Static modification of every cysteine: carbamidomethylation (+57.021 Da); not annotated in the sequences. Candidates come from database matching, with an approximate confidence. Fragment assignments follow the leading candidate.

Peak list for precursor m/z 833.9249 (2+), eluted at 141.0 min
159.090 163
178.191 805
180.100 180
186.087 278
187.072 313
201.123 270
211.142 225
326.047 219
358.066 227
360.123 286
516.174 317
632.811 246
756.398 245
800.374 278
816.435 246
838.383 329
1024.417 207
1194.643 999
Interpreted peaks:
* 360.123 = b3
* 756.398 = y6
* 1194.643 = y10
Proposed sequence: [+42.0106]-MGELPLDINIQEPR, low, 60% or none of these, low, 40%

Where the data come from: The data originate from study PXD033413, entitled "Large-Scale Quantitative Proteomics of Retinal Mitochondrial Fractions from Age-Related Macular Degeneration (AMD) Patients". organism=Homo sapiens. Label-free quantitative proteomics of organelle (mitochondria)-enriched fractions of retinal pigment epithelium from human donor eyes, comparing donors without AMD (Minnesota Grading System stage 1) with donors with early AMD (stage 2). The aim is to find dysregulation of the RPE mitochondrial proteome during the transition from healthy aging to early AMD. Sample conditions: material: retinal pigment epithelium, organelle-enriched fraction; clinical group: no AMD (Minnesota Grading System stage 1). The proteins had been digested by trypsin. These spectra were measured on Orbitrap Fusion Lumos.